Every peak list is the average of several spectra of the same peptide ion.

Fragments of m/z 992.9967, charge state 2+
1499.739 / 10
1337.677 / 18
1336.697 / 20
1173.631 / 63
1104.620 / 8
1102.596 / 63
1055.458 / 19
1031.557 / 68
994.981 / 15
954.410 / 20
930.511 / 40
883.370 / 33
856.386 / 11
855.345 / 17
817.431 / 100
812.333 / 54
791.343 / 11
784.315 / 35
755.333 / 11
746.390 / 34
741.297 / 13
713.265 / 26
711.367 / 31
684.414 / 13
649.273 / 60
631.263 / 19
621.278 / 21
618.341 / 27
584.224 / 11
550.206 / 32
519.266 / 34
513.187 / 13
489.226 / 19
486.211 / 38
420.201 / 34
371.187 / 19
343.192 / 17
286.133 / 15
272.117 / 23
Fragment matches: 420.201 y4; 519.266 y5 +V; 618.341 y6 +V; 746.390 y7 +Q; 817.431 y8 +A; 930.511 y9 +L; 1031.557 y10 +T; 1102.596 y11 +A; 1173.631 y12 +A; 1336.697 y13 +Y; 1499.739 y14 +Y; 272.117 b3 +AEA; 371.187 b4 +V; 486.211 b5 +D; 649.273 b6 +Y; 812.333 b7 +Y; 883.370 b8 +A; 954.410 b9 +A; 1055.458 b10 +T; 631.263 b6-H2O; 343.192 a4; 621.278 a6; 286.133 internal AVD; 513.187 internal DYYA
Candidate: AEAVDYYAATLAQVVGSEK
Confidence: near certain, 99%
Modifications: none
Matched intensity: 76%
Bonds covered: 13 of 18
Source protein: Organelle RRM domain-containing protein 1, chloroplastic (ORRM1, C0HFE5)
Location: 99-117
Order not fixed by the main ion series: A1-A3, G16-K19

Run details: Sample origin: Zea mays. Acquired with CID fragmentation.